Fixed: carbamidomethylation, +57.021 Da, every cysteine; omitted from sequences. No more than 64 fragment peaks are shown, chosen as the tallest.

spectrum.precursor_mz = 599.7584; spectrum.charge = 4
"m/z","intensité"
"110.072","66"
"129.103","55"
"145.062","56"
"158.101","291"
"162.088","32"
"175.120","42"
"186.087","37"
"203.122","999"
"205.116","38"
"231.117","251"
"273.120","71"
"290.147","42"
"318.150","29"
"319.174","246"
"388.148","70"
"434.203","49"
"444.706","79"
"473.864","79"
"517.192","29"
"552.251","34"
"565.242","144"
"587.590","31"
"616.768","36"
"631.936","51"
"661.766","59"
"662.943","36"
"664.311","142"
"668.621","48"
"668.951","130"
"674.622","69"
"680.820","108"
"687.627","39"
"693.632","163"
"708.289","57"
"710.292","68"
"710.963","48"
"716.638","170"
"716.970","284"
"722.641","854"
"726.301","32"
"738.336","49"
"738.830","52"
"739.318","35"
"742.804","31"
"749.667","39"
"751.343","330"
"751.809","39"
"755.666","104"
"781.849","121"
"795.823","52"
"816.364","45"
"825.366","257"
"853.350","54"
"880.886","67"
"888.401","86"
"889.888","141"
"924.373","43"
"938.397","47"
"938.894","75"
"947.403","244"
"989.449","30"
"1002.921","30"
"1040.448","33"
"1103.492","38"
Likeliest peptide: MVSGQDESSDKEITHSVMDSGR at M+1, 0.50; else MVSGQ[Deamidated]DESSDKEITHSVMDSGR, 0.40
From protein: Protein DDI1 homolog 1 (DDI1, Q8WTU0); Protein positions: 372-393; Species: Homo sapiens
Fragment matches for the first candidate: 175.120 y1, 319.174 y3, 434.203 y4, 565.242 y5, 664.311 y6, 751.343 y7, 888.401 y8, 444.706 y8(2+), 989.449 y9, 231.117 b2, 318.150 b3, 203.122 a2, 273.120 int SGQ, 388.148 int SGQD, 110.072 immonium H

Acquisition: The biological material was derived from Homo sapiens. Digest: trypsin. The technique used to fragment the peptides was HCD.